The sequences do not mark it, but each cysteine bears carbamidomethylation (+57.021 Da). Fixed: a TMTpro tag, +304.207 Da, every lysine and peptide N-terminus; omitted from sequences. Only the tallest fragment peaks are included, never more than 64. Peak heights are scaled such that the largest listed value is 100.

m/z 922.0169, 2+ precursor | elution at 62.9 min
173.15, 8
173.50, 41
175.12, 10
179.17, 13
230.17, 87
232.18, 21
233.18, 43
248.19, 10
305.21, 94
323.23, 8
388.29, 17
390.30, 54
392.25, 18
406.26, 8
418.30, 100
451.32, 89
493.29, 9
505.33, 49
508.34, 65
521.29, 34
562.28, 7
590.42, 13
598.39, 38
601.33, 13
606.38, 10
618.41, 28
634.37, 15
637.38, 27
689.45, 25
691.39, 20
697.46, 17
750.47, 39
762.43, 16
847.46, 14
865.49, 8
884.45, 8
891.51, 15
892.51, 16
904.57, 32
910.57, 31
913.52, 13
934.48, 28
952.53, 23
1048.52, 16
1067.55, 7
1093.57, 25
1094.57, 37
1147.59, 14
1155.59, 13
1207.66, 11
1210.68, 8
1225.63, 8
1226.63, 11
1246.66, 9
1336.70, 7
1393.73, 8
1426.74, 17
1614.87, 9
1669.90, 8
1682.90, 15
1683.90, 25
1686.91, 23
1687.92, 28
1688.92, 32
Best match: ISLASDSDLEGK (0.99)
Modified residues: only the fixed ones
Molecular formula: C67[13C]14H137N15[15N]4O28
Intensity explained: 44%
Bond coverage: 11 of 11
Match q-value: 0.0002
From protein: Chloride channel protein 2 (Clcn2, P35525)
Measured neutral mass: 1842.019 Da
Residues the ladder does not order: none
Peak annotations:
173.15, 8 <?>
173.50, 41 <?>
175.12, 10 <?>
179.17, 13 <?>
230.17, 87 <?>
232.18, 21 <?>
233.18, 43 <?>
248.19, 10 <?>
305.21, 94 <tag ion>
323.23, 8 <?>
388.29, 17 <?>
390.30, 54 <a1>
392.25, 18 <?>
406.26, 8 <?>
418.30, 100 <b1>
451.32, 89 <y1>
493.29, 9 <?>
505.33, 49 <b2>
508.34, 65 <y2>
521.29, 34 <?>
562.28, 7 <?>
590.42, 13 <a3>
598.39, 38 <?>
601.33, 13 <?>
606.38, 10 <?>
618.41, 28 <b3>
634.37, 15 <?>
637.38, 27 <y3>
689.45, 25 <b4>
691.39, 20 <?>
697.46, 17 <?>
750.47, 39 <y4>
762.43, 16 <?>
847.46, 14 <?>
865.49, 8 <y5>
884.45, 8 <?>
891.51, 15 <b6>
892.51, 16 <b6 isotope>
904.57, 32 <?>
910.57, 31 <?>
913.52, 13 <?>
934.48, 28 <?>
952.53, 23 <y6>
1048.52, 16 <?>
1067.55, 7 <y7>
1093.57, 25 <b8>
1094.57, 37 <?>
1147.59, 14 <?>
1155.59, 13 <?>
1207.66, 11 <?>
1210.68, 8 <?>
1225.63, 8 <y9>
1226.63, 11 <y9 isotope>
1246.66, 9 <?>
1336.70, 7 <?>
1393.73, 8 <?>
1426.74, 17 <?>
1614.87, 9 <?>
1669.90, 8 <?>
1682.90, 15 <?>
1683.90, 25 <?>
1686.91, 23 <?>
1687.92, 28 <?>
1688.92, 32 <?>

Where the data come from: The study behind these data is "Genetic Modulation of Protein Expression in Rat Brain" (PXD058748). The specimen is from Rattus norvegicus. Sample details: material: whole brain. Proteins were cut into peptides with trypsin. Measured on Orbitrap Fusion (HCD).